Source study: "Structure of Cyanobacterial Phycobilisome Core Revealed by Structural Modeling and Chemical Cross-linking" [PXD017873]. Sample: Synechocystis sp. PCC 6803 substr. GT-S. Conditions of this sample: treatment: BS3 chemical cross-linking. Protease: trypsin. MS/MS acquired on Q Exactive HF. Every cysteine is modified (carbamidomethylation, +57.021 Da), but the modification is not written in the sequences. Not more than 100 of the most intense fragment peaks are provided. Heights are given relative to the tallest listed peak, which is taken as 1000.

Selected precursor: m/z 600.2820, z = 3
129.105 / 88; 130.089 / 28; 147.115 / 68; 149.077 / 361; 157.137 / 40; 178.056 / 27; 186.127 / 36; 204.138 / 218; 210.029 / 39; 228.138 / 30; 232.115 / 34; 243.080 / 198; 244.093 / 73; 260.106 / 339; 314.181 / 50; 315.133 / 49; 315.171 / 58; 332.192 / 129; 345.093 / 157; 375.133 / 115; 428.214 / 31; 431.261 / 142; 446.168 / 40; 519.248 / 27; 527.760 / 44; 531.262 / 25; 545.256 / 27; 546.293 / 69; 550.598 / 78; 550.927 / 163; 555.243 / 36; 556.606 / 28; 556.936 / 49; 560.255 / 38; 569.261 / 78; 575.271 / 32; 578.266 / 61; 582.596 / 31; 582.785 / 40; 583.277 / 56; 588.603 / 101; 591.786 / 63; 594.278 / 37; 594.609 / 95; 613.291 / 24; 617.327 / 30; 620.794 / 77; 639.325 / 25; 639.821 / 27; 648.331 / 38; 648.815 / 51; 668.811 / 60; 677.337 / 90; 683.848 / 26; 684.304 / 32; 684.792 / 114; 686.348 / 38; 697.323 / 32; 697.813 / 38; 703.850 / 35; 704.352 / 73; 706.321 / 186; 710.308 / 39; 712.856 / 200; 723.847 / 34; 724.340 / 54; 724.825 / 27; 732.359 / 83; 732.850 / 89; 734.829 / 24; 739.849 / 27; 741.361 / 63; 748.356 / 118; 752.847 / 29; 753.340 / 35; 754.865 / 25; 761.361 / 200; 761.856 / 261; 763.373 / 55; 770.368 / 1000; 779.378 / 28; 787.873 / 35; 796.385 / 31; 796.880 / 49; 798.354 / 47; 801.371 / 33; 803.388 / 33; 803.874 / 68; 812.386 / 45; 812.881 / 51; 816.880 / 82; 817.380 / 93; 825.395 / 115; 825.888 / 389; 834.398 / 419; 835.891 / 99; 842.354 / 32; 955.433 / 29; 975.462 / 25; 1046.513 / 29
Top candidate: none found
Measured neutral mass: 1797.824 Da